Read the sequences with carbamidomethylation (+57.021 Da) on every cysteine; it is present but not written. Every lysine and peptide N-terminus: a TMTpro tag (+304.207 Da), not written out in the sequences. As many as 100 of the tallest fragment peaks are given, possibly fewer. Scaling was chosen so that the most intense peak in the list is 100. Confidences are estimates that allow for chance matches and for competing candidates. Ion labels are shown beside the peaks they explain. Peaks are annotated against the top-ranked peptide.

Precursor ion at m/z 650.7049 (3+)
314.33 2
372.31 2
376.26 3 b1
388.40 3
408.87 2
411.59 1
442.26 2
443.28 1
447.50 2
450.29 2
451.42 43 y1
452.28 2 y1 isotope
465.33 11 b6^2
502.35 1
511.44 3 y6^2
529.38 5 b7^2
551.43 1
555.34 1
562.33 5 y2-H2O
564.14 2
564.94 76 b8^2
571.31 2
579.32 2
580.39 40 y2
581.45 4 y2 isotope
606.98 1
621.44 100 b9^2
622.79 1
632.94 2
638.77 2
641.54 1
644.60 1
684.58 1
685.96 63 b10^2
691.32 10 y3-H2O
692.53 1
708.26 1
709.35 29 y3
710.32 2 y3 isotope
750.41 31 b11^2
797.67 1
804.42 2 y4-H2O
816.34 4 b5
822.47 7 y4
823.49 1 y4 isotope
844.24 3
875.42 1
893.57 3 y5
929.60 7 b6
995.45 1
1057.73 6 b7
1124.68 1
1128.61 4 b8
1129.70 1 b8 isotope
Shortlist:
#1 APEDVIQALEEK (prob. 99%)
Modified residues: only the fixed ones
Elemental formula: C74[13C]14H146N16[15N]4O28
Mass error: -1.9 ppm
Intensity explained: 91%
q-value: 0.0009

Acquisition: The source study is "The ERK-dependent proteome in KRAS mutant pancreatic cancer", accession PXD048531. The sample was prepared from Homo sapiens. Urea lysis, reduction/alkylation, LysC/trypsin digestion, TMTpro 16-plex labelling, high-pH RP fractionation (24 proteome fractions; Fe-NTA then TiO2 phosphoenrichment), nanoLC C18 120 min on Orbitrap Fusion Lumos, SPS-MS3 for proteome, HCD MS2 for phosphoproteome. The protease here was trypsin. Fragmentation: CID; instrument: Orbitrap Fusion Lumos. The fragment scans are low resolution (about ±0.5 m/z).